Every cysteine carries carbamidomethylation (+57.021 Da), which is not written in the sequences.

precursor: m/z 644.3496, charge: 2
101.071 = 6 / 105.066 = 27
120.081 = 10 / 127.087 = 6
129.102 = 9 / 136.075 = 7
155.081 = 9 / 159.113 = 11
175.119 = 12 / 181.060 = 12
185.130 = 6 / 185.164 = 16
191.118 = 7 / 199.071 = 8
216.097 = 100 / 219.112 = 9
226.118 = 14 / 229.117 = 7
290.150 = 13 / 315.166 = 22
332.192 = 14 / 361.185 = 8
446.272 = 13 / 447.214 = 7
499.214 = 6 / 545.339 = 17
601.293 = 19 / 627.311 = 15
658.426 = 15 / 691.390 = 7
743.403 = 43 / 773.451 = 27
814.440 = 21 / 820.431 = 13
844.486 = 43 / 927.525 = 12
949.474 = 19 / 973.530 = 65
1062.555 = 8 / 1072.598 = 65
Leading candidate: SQVEADIVSAIR (confident, 99%)
Modifications: none
Error: +1.3 ppm
Cleavages seen: 8 of 11
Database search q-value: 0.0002
Neutral mass: 1286.685 Da
Order not shown by the fragments: S1-Q2, S9-I11
Identified fragments:
- immonium Q, 101.07
- y1, 175.12
- internal AI, 185.13
- b2-NH3, 199.07
- b2, 216.10
- internal VE, 229.12
- b3, 315.17
- y4, 446.27
- y5, 545.34
- y6, 658.43
- y7, 773.45
- y8, 844.49
- y9, 973.53
- y10, 1072.60
Probably co-isolated: GPALEEFGQAIR (2+), giving b2 155.08, b3 226.12, y6 691.39, y7 820.43, y8 949.47, y9 1062.56

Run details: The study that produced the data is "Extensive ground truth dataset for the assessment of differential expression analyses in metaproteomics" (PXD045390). Protein digestion was performed with trypsin. The mass spectrometer used was Orbitrap Exploris 480, with HCD as the fragmentation method.